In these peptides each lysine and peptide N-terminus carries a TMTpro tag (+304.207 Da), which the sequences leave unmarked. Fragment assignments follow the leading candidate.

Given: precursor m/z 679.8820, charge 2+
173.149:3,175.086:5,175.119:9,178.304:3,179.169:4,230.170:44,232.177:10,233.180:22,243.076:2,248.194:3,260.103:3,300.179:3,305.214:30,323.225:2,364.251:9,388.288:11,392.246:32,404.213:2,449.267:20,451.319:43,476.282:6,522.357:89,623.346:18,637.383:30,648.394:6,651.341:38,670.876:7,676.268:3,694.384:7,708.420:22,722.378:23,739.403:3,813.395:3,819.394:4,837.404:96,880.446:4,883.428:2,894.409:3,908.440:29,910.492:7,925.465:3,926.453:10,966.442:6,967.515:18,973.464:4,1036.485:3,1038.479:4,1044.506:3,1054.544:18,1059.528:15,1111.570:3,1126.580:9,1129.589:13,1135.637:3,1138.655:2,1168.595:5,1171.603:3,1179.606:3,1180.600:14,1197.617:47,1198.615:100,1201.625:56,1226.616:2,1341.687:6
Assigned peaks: 451.319 -> y1; 522.357 -> y2; 637.383 -> y3; 910.492 -> y5; 967.515 -> y6; 392.246 -> b1; 449.267 -> b2; 722.378 -> b4; 837.404 -> b5; 908.440 -> b6; 819.394 -> b5-H2O; 364.251 -> a1; 694.384 -> a4; 880.446 -> a6; 670.876 -> precursor-H2O++; 305.214 -> cleaved tag
Candidate sequences:
* SGWSDAK: 0.98
Modified residues: only the fixed ones
Molecular formula: C48[13C]14H97N11[15N]4O18
Precursor error: +0.5 ppm
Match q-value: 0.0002
Precursor neutral mass: 1357.749 Da

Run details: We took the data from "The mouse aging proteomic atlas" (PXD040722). Biological source: Mus musculus. Sample details: strain: C57BL/6J; genotype: wild type; mixed in run: ages 6, 15, 24 and 30 months. Enzymatic digestion was performed using trypsin. The measurements were made on Orbitrap Fusion Lumos.